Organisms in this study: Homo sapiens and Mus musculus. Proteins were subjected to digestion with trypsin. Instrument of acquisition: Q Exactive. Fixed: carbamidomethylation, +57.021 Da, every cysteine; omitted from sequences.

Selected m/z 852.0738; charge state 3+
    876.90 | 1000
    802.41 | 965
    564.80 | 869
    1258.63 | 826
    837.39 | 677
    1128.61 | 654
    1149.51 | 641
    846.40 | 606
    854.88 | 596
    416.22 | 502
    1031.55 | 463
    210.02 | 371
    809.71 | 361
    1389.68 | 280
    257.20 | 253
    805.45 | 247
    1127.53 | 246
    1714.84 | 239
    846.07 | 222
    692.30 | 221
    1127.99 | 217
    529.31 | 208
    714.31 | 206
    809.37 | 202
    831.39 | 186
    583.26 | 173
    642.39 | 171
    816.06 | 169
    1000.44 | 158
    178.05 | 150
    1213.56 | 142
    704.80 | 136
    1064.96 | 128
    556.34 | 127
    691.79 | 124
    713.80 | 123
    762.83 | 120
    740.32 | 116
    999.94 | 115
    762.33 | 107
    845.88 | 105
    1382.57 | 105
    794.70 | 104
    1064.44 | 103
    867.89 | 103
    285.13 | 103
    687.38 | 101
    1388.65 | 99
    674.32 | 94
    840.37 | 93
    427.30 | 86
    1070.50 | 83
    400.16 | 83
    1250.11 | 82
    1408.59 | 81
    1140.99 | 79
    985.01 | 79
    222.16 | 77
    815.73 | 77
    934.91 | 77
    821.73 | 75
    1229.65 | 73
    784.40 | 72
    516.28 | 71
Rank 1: KKGLEMDPIDCTPPEYILPGSR with a potassium ion in place of a proton (+37.956 Da); the site is not settled (fairly confident, 90%)
Fragment annotation: y4 = 416.22, y5 = 529.31, y6 = 642.39, y7 = 805.45, y9 = 1031.55, y9++ = 516.28, y10 = 1128.61, y10++ = 564.80, y11 = 1229.65, y12 = 1389.68, y15++ = 876.90, y17++ = 999.94, y20++ = 1149.51, y21++ = 1213.56, y21+++ = 809.37, b2 = 257.20, b4 = 427.30, b5 = 556.34, b6 = 687.38, b7 = 802.41, b10++ = 583.26, b12++ = 713.80, b13++ = 762.33, y13-H2O++ = 762.83, y15-H2O++ = 867.89, y20-NH3++ = 1140.99, b7-H2O = 784.40, b12-H2O = 1408.59, b12-H2O++ = 704.80, precursor-H2O+++ = 846.07, precursor-NH3+++ = 846.40, b12++ isotope = 714.31, y21+++ isotope = 809.71, y17++ isotope = 1000.44